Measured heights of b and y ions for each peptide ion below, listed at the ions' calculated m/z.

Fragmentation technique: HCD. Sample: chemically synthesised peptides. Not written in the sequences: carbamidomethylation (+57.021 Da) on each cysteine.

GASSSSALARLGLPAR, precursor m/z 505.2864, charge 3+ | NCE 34
mz 129.07 abund 1700 [b2]
mz 175.12 abund 1100 [y1]
mz 216.10 abund 600 [b3]
mz 343.21 abund 500 [y3]
mz 391.75 abund 200 [y7++]
mz 427.27 abund 900 [y8++]
mz 456.29 abund 100 [y4]
mz 483.81 abund 1600 [y9++]
mz 513.31 abund 700 [y5]
mz 519.33 abund 2300 [y10++]
mz 562.85 abund 5000 [y11++]
mz 606.36 abund 8900 [y12++]
mz 626.40 abund 500 [y6]
mz 649.88 abund 6298 [y13++]
mz 693.40 abund 9999 [y14++]

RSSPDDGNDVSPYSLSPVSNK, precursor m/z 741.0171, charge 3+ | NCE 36
mz 147.11 abund 500 [y1]
mz 244.14 abund 400 [b2]
mz 261.16 abund 900 [y2]
mz 272.66 abund 100 [y5++]
mz 329.64 abund 100 [b6++]
mz 331.17 abund 1700 [b3]
mz 348.19 abund 2500 [y3]
mz 415.18 abund 200 [b8++]
mz 447.26 abund 300 [y4]
mz 472.69 abund 1600 [b9++]
mz 543.25 abund 3000 [b5]
mz 544.31 abund 5200 [y5]
mz 546.29 abund 700 [y10++]
mz 565.74 abund 300 [b11++]
mz 631.34 abund 3200 [y6]
mz 658.28 abund 4299 [b6]
mz 715.30 abund 1400 [b7]
mz 744.43 abund 1200 [y7]
mz 829.34 abund 1100 [b8]
mz 831.46 abund 2900 [y8]
mz 944.37 abund 9999 [b9]
mz 994.52 abund 1300 [y9]
mz 1043.44 abund 1000 [b10]
mz 1091.57 abund 2199 [y10]
mz 1130.47 abund 1999 [b11]
mz 1178.61 abund 1100 [y11]

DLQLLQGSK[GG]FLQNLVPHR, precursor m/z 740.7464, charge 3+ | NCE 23
mz 229.12 abund 2199 [b2]
mz 357.18 abund 4599 [b3]
mz 409.23 abund 7900 [y3]
mz 470.26 abund 4499 [b4]
mz 488.79 abund 700 [y8++]
mz 508.30 abund 2900 [y4]
mz 583.34 abund 4199 [b5]
mz 621.38 abund 600 [y5]
mz 679.38 abund 500 [b11++]
mz 711.40 abund 1600 [b6]
mz 726.91 abund 1300 [y11++]
mz 743.41 abund 1100 [b12++]
mz 755.42 abund 6699 [y12++]
mz 768.43 abund 700 [b7]
mz 800.43 abund 1400 [b13++]
mz 819.45 abund 9901 [y13++]
mz 855.46 abund 800 [b8]
mz 856.97 abund 3000 [b14++]
mz 863.48 abund 2099 [y7]
mz 875.99 abund 9999 [y14++]
mz 906.50 abund 2400 [b15++]
mz 932.53 abund 8197 [y15++]
mz 996.56 abund 3100 [y16++]

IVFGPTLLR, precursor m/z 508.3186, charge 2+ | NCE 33
mz 175.12 abund 400 [y1]
mz 213.16 abund 2099 [b2]
mz 300.20 abund 1100 [y5++]
mz 401.29 abund 200 [y3]
mz 402.24 abund 100 [y7++]
mz 502.33 abund 300 [y4]
mz 599.39 abund 1700 [y5]
mz 656.41 abund 3501 [y6]
mz 803.48 abund 9999 [y7]
mz 902.55 abund 800 [y8]

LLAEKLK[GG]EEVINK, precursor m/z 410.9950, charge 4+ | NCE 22
mz 147.11 abund 1700 [y1]
mz 187.62 abund 1000 [y3++]
mz 227.18 abund 4599 [b2]
mz 237.16 abund 700 [y4++]
mz 261.16 abund 2900 [y2]
mz 374.24 abund 5097 [y3]
mz 390.22 abund 700 [b9+++]
mz 472.27 abund 9999 [y11+++]
mz 473.31 abund 1899 [y4]
mz 487.27 abund 1300 [y7++]
mz 509.96 abund 3999 [y12+++]
mz 584.83 abund 700 [b9++]
mz 602.35 abund 1300 [y5]
mz 607.86 abund 2300 [y9++]
mz 634.37 abund 800 [b10++]
mz 672.38 abund 3300 [y10++]
mz 707.90 abund 1999 [y11++]
mz 731.39 abund 800 [y6]

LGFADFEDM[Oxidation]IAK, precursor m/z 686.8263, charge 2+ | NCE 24
mz 147.11 abund 1500 [y1]
mz 171.11 abund 1600 [b2]
mz 218.15 abund 1999 [y2]
mz 318.18 abund 6498 [b3]
mz 331.23 abund 700 [y3]
mz 389.22 abund 2800 [b4]
mz 435.21 abund 200 [y7++]
mz 478.27 abund 1000 [y4]
mz 492.72 abund 200 [y8++]
mz 504.25 abund 3200 [b5]
mz 528.24 abund 500 [y9++]
mz 593.30 abund 2300 [y5]
mz 601.77 abund 6201 [y10++]
mz 630.28 abund 1700 [y11++]
mz 651.31 abund 900 [b6]
mz 722.34 abund 4699 [y6]
mz 780.36 abund 400 [b7]
mz 869.41 abund 5600 [y7]
mz 895.38 abund 400 [b8]
mz 984.43 abund 9999 [y8]
mz 1042.42 abund 400 [b9]
mz 1055.47 abund 7299 [y9]
mz 1155.50 abund 400 [b10]
mz 1202.54 abund 1000 [y10]
mz 1226.54 abund 500 [b11]
mz 1259.56 abund 2300 [y11]

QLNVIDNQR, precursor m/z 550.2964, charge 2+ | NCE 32
mz 175.12 abund 900 [y1]
mz 242.15 abund 1700 [b2]
mz 303.18 abund 400 [y2]
mz 356.19 abund 1000 [b3]
mz 417.22 abund 3701 [y3]
mz 455.26 abund 400 [b4]
mz 532.25 abund 6000 [y4]
mz 645.33 abund 9999 [y5]
mz 744.40 abund 2900 [y6]
mz 858.44 abund 8300 [y7]
mz 971.53 abund 700 [y8]

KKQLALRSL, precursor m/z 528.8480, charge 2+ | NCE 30
mz 132.10 abund 1700 [y1]
mz 219.13 abund 400 [y2]
mz 257.20 abund 1999 [b2]
mz 375.24 abund 800 [y3]
mz 385.26 abund 1000 [b3]
mz 419.78 abund 800 [b7++]
mz 464.80 abund 5200 [y8++]
mz 488.32 abund 900 [y4]
mz 498.34 abund 400 [b4]
mz 559.36 abund 2600 [y5]
mz 672.44 abund 3999 [y6]
mz 682.46 abund 200 [b6]
mz 800.50 abund 9999 [y7]
mz 928.59 abund 3000 [y8]

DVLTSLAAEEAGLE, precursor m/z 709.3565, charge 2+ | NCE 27
mz 148.06 abund 9101 [y1]
mz 215.10 abund 9999 [b2]
mz 261.14 abund 3401 [y2]
mz 318.17 abund 1700 [y3]
mz 328.19 abund 2900 [b3]
mz 389.20 abund 2300 [y4]
mz 429.23 abund 2400 [b4]
mz 516.27 abund 600 [b5]
mz 518.25 abund 1600 [y5]
mz 629.35 abund 1600 [b6]
mz 647.29 abund 1899 [y6]
mz 700.39 abund 2800 [b7]
mz 718.33 abund 1800 [y7]
mz 771.42 abund 1700 [b8]
mz 789.36 abund 1400 [y8]
mz 900.47 abund 1300 [b9]
mz 902.45 abund 500 [y9]
mz 989.48 abund 500 [y10]
mz 1029.51 abund 1300 [b10]
mz 1090.53 abund 500 [y11]
mz 1100.55 abund 900 [b11]
mz 1157.57 abund 2400 [b12]
mz 1270.65 abund 300 [b13]

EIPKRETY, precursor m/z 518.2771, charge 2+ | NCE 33
mz 182.08 abund 500 [y1]
mz 243.13 abund 600 [b2]
mz 283.13 abund 100 [y2]
mz 397.21 abund 9999 [y6++]
mz 427.74 abund 300 [b7++]
mz 453.76 abund 400 [y7++]
mz 568.27 abund 600 [y4]
mz 696.37 abund 1200 [y5]
mz 793.42 abund 8998 [y6]
mz 854.47 abund 100 [b7]